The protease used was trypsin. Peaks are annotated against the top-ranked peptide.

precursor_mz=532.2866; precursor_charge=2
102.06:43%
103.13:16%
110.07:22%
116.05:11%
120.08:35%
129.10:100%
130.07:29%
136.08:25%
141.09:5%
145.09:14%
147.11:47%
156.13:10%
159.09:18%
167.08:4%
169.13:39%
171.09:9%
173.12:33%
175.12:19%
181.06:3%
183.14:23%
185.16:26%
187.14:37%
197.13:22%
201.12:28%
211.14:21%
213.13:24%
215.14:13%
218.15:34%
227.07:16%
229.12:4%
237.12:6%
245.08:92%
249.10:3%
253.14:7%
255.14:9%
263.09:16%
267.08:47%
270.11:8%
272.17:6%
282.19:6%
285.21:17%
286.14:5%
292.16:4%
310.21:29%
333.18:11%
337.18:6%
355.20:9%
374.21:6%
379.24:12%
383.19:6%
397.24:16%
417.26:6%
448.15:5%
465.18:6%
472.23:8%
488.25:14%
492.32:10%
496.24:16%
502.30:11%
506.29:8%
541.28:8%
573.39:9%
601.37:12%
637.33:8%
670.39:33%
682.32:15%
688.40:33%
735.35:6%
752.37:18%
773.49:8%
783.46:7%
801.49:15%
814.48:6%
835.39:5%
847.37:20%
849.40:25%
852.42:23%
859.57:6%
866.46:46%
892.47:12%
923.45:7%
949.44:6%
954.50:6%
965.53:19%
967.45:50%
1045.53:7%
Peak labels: 245.08 [y(2)-H2O], 102.06 [immonium E], 688.40 [b(6)], 670.39 [b(6)-H2O], 136.08 [immonium Y], 263.09 [y(2)], 801.49 [b(7)], 601.37 [b(5)], 502.30 [b(4)], 773.49 [a(7)], 292.16 [b(2)]
Peptide matches:
  KYPIVSIED (98%)
Chemical formula: C49H78N10O16
Theoretical neutral mass: 1062.5597 Da
Precursor error: -1.0 ppm
Share of listed intensity explained: 19%
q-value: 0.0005
Peptide ends: one end was not made by the enzyme